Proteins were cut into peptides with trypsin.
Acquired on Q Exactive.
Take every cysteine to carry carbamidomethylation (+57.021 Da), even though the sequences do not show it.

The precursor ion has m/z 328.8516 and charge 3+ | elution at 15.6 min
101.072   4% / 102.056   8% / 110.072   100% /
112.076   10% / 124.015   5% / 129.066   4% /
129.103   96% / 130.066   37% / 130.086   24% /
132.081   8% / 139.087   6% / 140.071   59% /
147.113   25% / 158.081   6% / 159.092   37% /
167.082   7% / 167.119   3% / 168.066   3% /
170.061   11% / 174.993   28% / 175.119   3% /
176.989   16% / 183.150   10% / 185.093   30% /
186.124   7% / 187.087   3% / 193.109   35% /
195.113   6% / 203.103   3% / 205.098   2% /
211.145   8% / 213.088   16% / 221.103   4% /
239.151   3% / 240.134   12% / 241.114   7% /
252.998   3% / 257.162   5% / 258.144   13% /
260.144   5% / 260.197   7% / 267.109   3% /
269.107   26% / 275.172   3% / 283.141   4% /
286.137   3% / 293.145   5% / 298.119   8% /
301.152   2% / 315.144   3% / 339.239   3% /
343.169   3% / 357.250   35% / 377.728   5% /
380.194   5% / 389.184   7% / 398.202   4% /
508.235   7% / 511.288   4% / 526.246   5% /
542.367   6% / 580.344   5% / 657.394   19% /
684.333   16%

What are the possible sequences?
ETPDGKPLK
Probability correct: 99%
Runners-up: nothing close

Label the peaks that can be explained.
{"102.056": "a_1", "129.103": "y_1-H2O", "130.086": "y_1-NH3", "147.113": "y_1", "203.103": "a_2", "213.088": "b_2-H2O", "260.197": "y_2", "339.239": "y_3-H2O", "357.250": "y_3", "377.728": "y_7++", "542.367": "y_5", "657.394": "y_6"}

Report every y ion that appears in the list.
y1, y2, y3, y5, y6 and y7.

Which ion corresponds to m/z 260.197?
m/z 260.197 = y_2; the last 2 residues (LK), charge 1+.

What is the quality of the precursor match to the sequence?
The theoretical value, m/z 328.8502, yields a relative error of +4.3 ppm.